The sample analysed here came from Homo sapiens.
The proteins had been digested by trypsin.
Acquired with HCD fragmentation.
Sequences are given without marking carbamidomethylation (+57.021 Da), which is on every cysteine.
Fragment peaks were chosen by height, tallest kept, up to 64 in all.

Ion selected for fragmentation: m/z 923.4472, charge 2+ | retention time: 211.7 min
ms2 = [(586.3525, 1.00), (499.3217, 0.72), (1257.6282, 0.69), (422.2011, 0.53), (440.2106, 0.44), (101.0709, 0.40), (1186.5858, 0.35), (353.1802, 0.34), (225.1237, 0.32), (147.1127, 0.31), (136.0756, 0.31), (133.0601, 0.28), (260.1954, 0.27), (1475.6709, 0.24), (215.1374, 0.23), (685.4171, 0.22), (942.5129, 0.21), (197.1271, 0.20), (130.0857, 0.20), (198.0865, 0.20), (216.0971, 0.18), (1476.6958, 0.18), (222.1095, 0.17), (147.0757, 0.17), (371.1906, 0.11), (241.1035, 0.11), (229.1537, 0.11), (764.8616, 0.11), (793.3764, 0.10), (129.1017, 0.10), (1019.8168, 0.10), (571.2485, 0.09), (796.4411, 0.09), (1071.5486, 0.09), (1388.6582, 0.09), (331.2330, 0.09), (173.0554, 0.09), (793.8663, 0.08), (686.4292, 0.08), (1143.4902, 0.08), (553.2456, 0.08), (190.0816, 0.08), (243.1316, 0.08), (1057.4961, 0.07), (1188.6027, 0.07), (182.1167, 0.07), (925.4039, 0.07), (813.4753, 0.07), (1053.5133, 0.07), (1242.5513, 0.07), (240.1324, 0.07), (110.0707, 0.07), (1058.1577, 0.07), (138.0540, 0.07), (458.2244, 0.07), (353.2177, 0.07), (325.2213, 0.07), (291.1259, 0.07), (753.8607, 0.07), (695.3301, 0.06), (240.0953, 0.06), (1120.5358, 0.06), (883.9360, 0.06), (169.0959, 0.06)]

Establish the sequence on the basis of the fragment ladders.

The neutral mass of the precursor (m/z 923.4472, 2+) is 1844.880 Da.

y ions in order from the C-terminus, measured from water plus a proton (19.018):
y1 147.1127: +128.0949 = K
y2 260.1954: +113.0827 = L/I
y3 331.2330: +71.0376 = A
y5 499.3217: +168.0887 = a mass that would fit A + P
y6 586.3525: +87.0308 = S
y7 685.4171: +99.0646 = V
y8 813.4753: +128.0582 = Q
y9 942.5129: +129.0376 = E
y10 1071.5486: +129.0357 = perhaps E
y11 1186.5858: +115.0372 = D
y12 1257.6282: +71.0424 = A
y13 1388.6582: +131.0300 = M
y14 1475.6709: +87.0127 = S
Last y ion to MH+: 370.22 = an open gap

The b ions, taken from the N-terminus, build up from a proton (1.007):
b2 243.1316: +242.1243 = a mass that would fit E + L/I, or K + N
b3 371.1906: +128.0590 = Q
b4 458.2244: +87.0338 = S

These steps get as far as [242.1243 Da]QSMAD[129.0357 Da]EQVS[168.0887 Da]ALK, leaving the gaps open. Read L as L or I.

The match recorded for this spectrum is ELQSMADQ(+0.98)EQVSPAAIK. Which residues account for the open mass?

- EL: calculated 242.127, observed 242.1243
- Q(+0.98): calculated 129.043, observed 129.0357
- PA: calculated 168.090, observed 168.0887
Its calculated mass is 1844.883 Da, and the precursor gives 1844.880.

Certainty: near certain, 99%
Annotated peaks: 101.0709 [Imm-Q]; 129.1017 [y1-H2O+]; 130.0857 [y1-NH3+]; 147.1127 [y1+]; 169.0959 [internal PA]; 198.0865 [internal QS-H2O]; 215.1374 [a2+]; 216.0971 [internal QS]; 225.1237 [b2-H2O+]; 240.1324 [internal PAA]; 243.1316 [b2+]; 260.1954 [y2+]; 331.2330 [y3+]; 353.1802 [b3-H2O+]; 353.2177 [internal PAAI]; 371.1906 [b3+]; 440.2106 [b4-H2O+]; 458.2244 [b4+]; 499.3217 [y5+]; 571.2485 [b5-H2O+]; 586.3525 [y6+]; 685.4171 [y7+]; 793.3764 [y15-H2O++]; 793.8663 [y15-NH3++]; 796.4411 [y8-NH3+]; 813.4753 [y8+]; 942.5129 [y9+]; 1071.5486 [y10+]; 1186.5858 [y11+]; 1257.6282 [y12+]; 1388.6582 [y13+]; 1475.6709 [y14+]